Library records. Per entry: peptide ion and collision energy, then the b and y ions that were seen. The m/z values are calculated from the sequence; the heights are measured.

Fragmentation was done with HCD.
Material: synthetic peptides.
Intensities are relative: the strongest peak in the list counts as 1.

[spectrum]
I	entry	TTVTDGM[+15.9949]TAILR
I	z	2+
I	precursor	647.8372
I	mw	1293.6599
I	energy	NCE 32
Peak	m/z	height	label
1	203.103	0.580	b2
2	288.203	0.170	y2
3	302.171	0.070	b3
4	401.287	0.120	y3
5	403.219	0.060	b4
6	446.731	0.010	y8²⁺
7	472.324	0.160	y4
8	497.255	0.080	y9²⁺
9	518.246	0.020	b5
10	546.790	0.050	y10²⁺
11	573.372	0.260	y5
12	720.407	0.080	y6
13	777.429	0.450	y7
14	892.456	0.570	y8
15	993.503	1.000	y9
16	1092.572	0.310	y10
17	1193.620	0.010	y11

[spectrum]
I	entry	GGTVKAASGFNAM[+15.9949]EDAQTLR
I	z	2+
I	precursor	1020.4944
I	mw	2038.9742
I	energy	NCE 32
Peak	m/z	height	label
1	175.119	0.348	y1
2	216.098	0.391	b3
3	315.166	0.478	b4
4	389.251	0.087	y3
5	514.298	1.000	b6
6	517.309	0.065	y4
7	585.336	0.609	b7
8	588.346	0.739	y5
9	672.367	0.326	b8
10	703.373	0.196	y6
11	729.389	0.065	b9
12	832.416	0.196	y7
13	863.415	0.500	y16²⁺
14	876.457	0.109	b10
15	963.473	0.065	y18²⁺
16	990.500	0.087	b11
17	1050.488	0.109	y9
18	1164.531	0.239	y10
19	1311.600	0.087	y11
20	1368.621	0.348	y12
21	1452.642	0.087	b15
22	1455.653	0.348	y13
23	1526.690	0.348	y14
24	1597.728	0.413	y15

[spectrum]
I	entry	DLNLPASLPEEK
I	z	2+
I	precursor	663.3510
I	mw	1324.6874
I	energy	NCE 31
Peak	m/z	height	label
1	147.113	0.030	y1
2	229.118	0.330	b2
3	276.155	0.080	y2
4	343.161	0.730	b3
5	405.198	0.020	y3
6	435.732	0.100	y8²⁺
7	456.245	0.100	b4
8	502.251	0.680	y4
9	615.335	0.050	y5
10	702.367	0.080	y6
11	711.367	0.010	b7
12	773.404	0.070	y7
13	824.451	0.020	b8
14	870.457	1.000	y8
15	983.541	0.070	y9
16	1097.584	0.050	y10

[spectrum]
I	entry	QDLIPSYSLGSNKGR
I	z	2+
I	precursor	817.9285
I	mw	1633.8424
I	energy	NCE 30
Peak	m/z	height	label
1	175.119	0.010	y1
2	244.093	0.150	b2
3	357.177	0.500	b3
4	470.261	0.080	b4
5	583.302	0.230	y11²⁺
6	618.332	0.040	y6
7	639.844	0.030	y12²⁺
8	981.511	0.030	y9
9	1068.543	0.040	y10
10	1165.596	1.000	y11
11	1278.680	0.040	y12
12	1391.764	0.020	y13

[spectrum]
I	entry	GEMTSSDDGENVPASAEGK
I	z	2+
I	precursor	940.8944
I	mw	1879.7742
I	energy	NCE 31
Peak	m/z	height	label
1	147.113	0.020	y1
2	187.071	0.100	b2
3	204.134	0.100	y2
4	318.112	0.050	b3
5	333.177	0.070	y3
6	404.214	0.080	y4
7	419.159	0.050	b4
8	491.246	0.120	y5
9	562.283	0.040	y6
10	659.336	1.000	y7
11	758.404	0.070	y8
12	823.277	0.020	b8
13	872.447	0.080	y9
14	1001.490	0.020	y10
15	1058.511	0.080	y11
16	1123.384	0.010	b11
17	1173.538	0.060	y12
18	1222.453	0.020	b12
19	1288.565	0.050	y13
20	1375.597	0.070	y14
21	1462.629	0.060	y15
22	1563.677	0.020	y16